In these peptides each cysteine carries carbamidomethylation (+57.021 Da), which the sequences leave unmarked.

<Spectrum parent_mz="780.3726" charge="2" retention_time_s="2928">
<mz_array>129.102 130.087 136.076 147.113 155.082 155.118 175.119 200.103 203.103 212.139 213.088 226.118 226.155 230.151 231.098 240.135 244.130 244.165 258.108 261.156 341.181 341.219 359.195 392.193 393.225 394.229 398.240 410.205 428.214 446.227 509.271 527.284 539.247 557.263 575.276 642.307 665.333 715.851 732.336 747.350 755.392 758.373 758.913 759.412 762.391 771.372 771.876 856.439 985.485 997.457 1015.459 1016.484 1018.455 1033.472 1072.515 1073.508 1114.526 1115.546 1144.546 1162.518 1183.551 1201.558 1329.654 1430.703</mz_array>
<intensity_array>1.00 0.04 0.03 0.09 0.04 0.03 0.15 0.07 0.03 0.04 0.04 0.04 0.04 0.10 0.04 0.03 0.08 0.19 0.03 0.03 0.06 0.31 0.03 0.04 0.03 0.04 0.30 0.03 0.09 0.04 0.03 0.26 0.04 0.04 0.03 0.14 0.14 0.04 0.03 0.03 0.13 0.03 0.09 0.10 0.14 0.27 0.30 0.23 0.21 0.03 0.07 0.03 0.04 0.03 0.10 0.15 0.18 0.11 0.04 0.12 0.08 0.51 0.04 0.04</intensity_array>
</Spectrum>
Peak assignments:
147.113	y1 +K
244.165	y2 +P
341.219	y3 +P
398.240	y4 +G
527.284	y5 +E
642.307	y6 +D
755.392	y7 +L
856.439	y8 +T
985.485	y9 +E
1114.526	y10 +E
1201.558	y11 +S
1329.654	y12 +K
665.333	y12^2+
1430.703	y13 +T
715.851	y13^2+
231.098	b2 +ET
359.195	b3 +K
446.227	b4 +S
1033.472	b9
1162.518	b10 +E
129.102	y1-H2O
130.087	y1-NH3
226.155	y2-H2O
509.271	y5-H2O
1183.551	y11-H2O
213.088	b2-H2O
341.181	b3-H2O
428.214	b4-H2O
557.263	b5-H2O
1015.459	b9-H2O
203.103	a2
771.372	p-H2O^2+
155.082	internal GP
212.139	internal TK-H2O
230.151	internal TK
771.876	p-H2O^2+ isotope
Candidate: ETKSEETLDEGPPK
Certainty: 0.99
Modified residues: none
Error: -3.6 ppm
Bond coverage: 13 of 13
Residues whose order the peaks leave open: none

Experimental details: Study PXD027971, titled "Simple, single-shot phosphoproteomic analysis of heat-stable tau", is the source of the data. Species listed for the study: Macaca mulatta and Rattus norvegicus. The sample: material: dorsolateral prefrontal cortex; time: 19.5 years of age; age group: aged, low tau phosphorylation; extract: heat-stable fraction, total lysate (unenriched). Proteins were subjected to digestion with trypsin. MS used: Q Exactive.